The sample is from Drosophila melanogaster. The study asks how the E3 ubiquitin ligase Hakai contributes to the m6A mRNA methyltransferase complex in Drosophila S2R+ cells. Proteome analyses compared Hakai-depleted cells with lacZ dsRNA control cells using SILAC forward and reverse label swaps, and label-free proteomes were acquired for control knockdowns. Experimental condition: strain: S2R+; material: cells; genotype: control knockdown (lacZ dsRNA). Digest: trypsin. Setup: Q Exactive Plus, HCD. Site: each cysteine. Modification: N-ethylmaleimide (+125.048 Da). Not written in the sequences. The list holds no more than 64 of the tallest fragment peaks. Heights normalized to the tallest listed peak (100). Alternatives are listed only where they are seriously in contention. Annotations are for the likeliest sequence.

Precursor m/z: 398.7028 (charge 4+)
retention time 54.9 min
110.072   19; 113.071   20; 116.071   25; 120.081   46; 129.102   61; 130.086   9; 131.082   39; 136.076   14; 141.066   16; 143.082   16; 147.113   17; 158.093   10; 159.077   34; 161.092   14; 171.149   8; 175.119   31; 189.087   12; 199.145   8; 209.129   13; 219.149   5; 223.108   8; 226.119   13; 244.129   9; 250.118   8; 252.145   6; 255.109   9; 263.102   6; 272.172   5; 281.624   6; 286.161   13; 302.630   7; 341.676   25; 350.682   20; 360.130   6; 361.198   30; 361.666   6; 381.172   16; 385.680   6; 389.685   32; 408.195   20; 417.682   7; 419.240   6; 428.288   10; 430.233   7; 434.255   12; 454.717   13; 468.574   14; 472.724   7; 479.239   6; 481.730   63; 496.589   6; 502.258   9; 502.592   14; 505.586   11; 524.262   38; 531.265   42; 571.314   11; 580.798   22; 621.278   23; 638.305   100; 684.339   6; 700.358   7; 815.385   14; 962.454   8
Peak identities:
ion	m/z
y1 +K	147.11
y3 +MR	434.26
y4 +H	571.31
y4++	286.16
y5 +E	700.36
y5++	350.68
y6 +D	815.39
y6++	408.20
y7 +F	962.45
y7++	481.73
y8++ +V	531.27
y9++ +V	580.80
y10+++ +K	430.23
y11+++ +D	468.57
y12+++ +T	502.26
b2 +ST	189.09
y1-H2O	129.10
y1-NH3	130.09
y5-H2O++	341.68
y7-H2O++	472.72
a2	161.09
immonium H	110.07
immonium F	120.08
y12+++ iso1	502.59
Proposed sequence: STDKVVFDEHMRK
Conf.: confident
Modified residues: none
Molecular formula: C68H110N20O22S
Calculated mass: 1590.7824 Da
Error: -0.2 ppm
Share of listed intensity explained: 43%
Backbone bonds with an ion: 11 of 12
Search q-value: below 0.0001
Source protein: LD15904p (pzg, Q9VP57)
Protein positions: 367-379
Organism: Drosophila melanogaster
Observed mass: 1590.782 Da
Order taken from the database: M11-R12